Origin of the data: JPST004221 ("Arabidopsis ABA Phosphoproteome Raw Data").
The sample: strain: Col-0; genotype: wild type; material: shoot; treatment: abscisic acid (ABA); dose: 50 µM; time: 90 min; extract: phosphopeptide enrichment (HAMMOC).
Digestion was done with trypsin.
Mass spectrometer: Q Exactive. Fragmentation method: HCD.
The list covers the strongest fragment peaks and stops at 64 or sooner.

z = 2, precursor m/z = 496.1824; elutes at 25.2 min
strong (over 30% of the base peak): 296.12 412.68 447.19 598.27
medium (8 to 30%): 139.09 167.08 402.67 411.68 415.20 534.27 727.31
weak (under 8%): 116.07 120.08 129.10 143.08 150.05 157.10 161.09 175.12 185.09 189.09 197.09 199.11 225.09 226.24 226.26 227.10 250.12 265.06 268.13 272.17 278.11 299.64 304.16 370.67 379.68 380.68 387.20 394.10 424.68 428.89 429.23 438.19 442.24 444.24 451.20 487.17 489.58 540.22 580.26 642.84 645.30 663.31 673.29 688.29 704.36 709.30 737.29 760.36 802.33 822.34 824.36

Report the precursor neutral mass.
It is 990.350 Da, since (m/z − 1.00728) × 2 gives that value.

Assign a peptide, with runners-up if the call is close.
S(ph)PEFM(ox)ER, probability 99%

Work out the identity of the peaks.
175.12 is y1 | 304.16 is y2 | 451.20 is y3 | 598.27 is y4 | 299.64 is y4^2+ | 727.31 is y5 | 824.36 is y6 | 412.68 is y6^2+ | 265.06 is b2 | 394.10 is b3 | 387.20 is y3-64 | 534.27 is y4-64 | 580.26 is y4-18 | 663.31 is y5-64 | 709.30 is y5-18 | 760.36 is y6-64 | 380.68 is y6-64^2+ | 167.08 is b2-98 | 296.12 is b3-98 | 447.19 is parent-98^2+ | 487.17 is parent-18^2+ | 199.11 is internal PE-28 | 227.10 is internal PE | 120.08 is immonium F

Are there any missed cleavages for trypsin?
No missed sites.

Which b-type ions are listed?
b2 and b3.

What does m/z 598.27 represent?
The annotation at m/z 598.27 is y4, which stands for the last 4 residues (FMER), charge 1+.